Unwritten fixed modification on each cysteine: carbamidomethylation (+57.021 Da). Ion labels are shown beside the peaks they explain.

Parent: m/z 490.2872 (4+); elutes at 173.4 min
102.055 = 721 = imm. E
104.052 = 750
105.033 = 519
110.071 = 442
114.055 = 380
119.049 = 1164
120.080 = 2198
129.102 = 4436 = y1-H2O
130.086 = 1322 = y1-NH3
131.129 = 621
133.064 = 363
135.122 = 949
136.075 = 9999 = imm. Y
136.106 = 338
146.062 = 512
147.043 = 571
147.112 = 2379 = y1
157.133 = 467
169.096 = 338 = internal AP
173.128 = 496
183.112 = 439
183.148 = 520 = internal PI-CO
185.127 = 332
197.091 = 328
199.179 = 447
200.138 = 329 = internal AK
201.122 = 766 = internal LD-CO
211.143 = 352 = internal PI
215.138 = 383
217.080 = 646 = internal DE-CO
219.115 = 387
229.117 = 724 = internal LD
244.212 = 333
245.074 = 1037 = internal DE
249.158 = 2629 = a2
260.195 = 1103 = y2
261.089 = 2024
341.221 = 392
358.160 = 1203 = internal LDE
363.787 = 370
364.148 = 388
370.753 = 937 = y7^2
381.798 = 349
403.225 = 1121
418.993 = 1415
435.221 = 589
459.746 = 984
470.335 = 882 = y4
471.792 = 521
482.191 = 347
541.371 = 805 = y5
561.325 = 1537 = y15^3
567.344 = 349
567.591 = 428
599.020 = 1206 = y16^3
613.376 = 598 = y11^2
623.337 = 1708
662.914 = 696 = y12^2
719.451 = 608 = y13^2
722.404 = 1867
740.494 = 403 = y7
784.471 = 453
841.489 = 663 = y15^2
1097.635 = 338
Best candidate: YLDEIVKEVEAKAPILK
Certainty: 99%
Calculated mass: 1957.1136 Da | Cleavages seen: 10 of 16 | Protein: Nucleoprotein TPR (TPR, P12270) | Position in protein: 422-438 | Order taken from the database: D3-E4, K7-E10, A11-K12, P14-I15

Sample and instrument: Material from Homo sapiens was analysed. Digested with trypsin. Ions fragmented via HCD.